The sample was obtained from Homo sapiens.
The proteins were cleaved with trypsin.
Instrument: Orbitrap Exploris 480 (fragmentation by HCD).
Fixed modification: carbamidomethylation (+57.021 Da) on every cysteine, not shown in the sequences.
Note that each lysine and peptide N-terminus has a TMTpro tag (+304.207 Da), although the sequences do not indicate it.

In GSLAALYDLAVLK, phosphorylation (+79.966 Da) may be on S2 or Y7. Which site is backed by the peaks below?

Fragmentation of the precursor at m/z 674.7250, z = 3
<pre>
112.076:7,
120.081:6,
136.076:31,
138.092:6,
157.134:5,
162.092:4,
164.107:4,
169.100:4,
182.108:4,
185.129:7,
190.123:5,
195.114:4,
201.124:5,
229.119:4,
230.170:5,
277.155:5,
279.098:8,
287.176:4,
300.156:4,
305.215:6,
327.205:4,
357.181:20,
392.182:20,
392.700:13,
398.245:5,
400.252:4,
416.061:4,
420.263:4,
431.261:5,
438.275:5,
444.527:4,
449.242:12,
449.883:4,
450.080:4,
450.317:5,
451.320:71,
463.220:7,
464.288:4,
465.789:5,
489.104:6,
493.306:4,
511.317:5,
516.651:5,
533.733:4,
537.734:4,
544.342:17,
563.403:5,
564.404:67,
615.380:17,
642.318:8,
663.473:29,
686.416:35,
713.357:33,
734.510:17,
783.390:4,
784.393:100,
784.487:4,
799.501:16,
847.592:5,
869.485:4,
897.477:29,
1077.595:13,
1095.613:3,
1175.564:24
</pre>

The modification resides on S2; written in full, GS[Phospho]LAALYDLAVLK. For b4 at 713.357, b5 at 784.393 and b6 at 897.477, S2 gives a match and placement on Y7 gives none.

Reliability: very strong, 99%
Annotated peaks:
784.39,b5
451.32,y1
564.40,y2
686.42,b5-H3PO4
713.36,b4
136.08,immonium Y
897.48,b6
663.47,y3
1175.56,b8
392.18,internal LYD
734.51,y4
544.34,b3-H3PO4
615.38,b4-H3PO4
799.50,b6-H3PO4
1077.60,b8-H3PO4
279.10,internal YD
642.32,b3
463.22,internal ALYD
185.13,internal LA
305.22,intact tag
431.26,b2-H3PO4
201.12,internal DL-CO
157.13,internal LA-CO
277.16,internal LY
847.59,y5
869.49,a6
229.12,internal DL
300.16,internal DLA